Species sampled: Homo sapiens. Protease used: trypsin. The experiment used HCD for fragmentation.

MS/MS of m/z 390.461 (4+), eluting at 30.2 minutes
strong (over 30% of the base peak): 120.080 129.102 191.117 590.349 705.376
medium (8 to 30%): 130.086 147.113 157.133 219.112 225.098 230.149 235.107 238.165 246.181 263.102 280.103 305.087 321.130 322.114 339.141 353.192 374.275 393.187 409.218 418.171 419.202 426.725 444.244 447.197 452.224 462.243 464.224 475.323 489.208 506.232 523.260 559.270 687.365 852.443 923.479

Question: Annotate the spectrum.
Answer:
120.080 → immonium F
129.102 → y1-H2O+
130.086 → y1-NH3+
147.113 → y1+
191.117 → internal-AF-CO
219.112 → internal-AF
225.098 → internal-SH
230.149 → internal-TK
235.107 → internal-FD-CO
238.165 → y4++
246.181 → y2+
263.102 → internal-FD
321.130 → b3-H2O+
322.114 → b3-NH3+
339.141 → b3+
353.192 → y6++
374.275 → y3+
409.218 → internal-SHIA
426.725 → y7++
444.244 → internal-DTKV
452.224 → b4+
462.243 → y8++
475.323 → y4+
506.232 → b5-NH3+
523.260 → b5+
590.349 → y5+
687.365 → y6-H2O+
705.376 → y6+
852.443 → y7+
923.479 → y8+

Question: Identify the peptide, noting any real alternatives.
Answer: NSHIAIAFDDTKVK
Confidence in the match: very strong, 99%

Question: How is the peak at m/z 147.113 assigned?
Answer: The m/z 147.113 peak is y1+, meaning the last residue (K), charge 1+.

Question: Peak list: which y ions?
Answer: y1, y2, y3, y4, y5, y6, y7 and y8.